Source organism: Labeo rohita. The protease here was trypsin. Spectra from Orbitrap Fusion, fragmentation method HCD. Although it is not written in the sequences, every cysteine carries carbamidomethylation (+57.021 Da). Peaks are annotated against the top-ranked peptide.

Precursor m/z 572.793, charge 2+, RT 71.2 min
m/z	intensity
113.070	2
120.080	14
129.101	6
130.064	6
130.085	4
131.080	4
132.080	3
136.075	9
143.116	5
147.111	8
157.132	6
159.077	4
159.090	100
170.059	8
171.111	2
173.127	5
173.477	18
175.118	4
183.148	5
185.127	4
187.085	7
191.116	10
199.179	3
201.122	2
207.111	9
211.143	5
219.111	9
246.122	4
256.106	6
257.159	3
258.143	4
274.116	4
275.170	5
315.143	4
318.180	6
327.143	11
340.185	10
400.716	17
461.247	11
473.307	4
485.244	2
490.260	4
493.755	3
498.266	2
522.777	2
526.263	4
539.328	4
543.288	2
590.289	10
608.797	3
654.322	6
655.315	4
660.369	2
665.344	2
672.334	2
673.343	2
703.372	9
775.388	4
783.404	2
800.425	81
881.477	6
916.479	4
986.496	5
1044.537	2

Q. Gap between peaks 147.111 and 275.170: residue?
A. The gap equals 128.059 and corresponds to glutamine (Q), which has a residue mass of 128.059.

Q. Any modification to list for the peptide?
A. No.

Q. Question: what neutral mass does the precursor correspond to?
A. 1143.571 Da, the result of (m/z minus 1.00728) times 2.

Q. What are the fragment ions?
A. 147.111: y1 +K | 275.170: y2 +Q | 461.247: y3 +W | 590.289: y4 +E | 703.372: y5 +L | 800.425: y6 +P | 400.716: y6²⁺ | 986.496: y7 +W | 493.755: y7²⁺ | 159.077: b2 +AS | 129.101: y1-H2O | 130.085: y1-NH3 | 257.159: y2-H2O | 258.143: y2-NH3 | 783.404: y6-NH3 | 485.244: y7-NH3²⁺ | 327.143: b3-H2O | 131.080: a2 | 183.148: PL-CO internal | 211.143: PL internal | 246.122: SW-CO internal | 256.106: SW-H2O internal | 274.116: SW internal | 315.143: WQ internal | 340.185: PLE internal | 526.263: WPLE internal | 654.322: PLEWQ internal | 159.090: immonium W

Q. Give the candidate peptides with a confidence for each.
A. ASWPLEWQK
Confidence: confident

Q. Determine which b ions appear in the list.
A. b2.

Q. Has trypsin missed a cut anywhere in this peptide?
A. None were missed.